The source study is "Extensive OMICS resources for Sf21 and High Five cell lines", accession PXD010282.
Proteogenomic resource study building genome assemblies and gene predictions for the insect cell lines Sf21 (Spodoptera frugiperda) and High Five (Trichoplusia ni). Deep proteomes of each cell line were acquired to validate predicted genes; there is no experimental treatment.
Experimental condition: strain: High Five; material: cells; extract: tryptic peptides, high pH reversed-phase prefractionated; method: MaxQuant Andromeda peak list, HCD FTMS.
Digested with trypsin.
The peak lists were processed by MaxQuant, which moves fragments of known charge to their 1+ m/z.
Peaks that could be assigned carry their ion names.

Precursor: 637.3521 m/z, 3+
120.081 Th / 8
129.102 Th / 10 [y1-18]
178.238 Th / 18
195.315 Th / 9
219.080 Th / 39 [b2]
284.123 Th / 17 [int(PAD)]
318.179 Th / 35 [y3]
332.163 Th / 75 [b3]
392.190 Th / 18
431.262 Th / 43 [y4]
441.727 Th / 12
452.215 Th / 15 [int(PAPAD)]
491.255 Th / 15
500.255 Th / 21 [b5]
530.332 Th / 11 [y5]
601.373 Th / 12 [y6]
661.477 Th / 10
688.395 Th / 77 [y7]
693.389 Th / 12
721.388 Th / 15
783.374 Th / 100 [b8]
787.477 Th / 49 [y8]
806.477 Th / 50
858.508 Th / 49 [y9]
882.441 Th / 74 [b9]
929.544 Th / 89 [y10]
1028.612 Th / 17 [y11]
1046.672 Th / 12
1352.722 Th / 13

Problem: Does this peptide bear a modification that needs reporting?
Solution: Yes, report oxidation on M1.

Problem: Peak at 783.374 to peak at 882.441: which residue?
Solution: The residue matching the gap of 99.067 is valine (V), residue mass 99.068.

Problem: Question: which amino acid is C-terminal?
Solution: K = lysine.

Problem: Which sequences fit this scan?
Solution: M(+15.99)ALPAPADVVAAVSAVLGNK
Match probability: 99%

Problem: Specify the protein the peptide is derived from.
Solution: Pyruvate dehydrogenase E1 component subunit beta (LOC113496524, A0A7E5VTA1, Trichoplusia ni), residues 341 to 360.

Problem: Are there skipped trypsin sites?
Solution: Zero missed sites.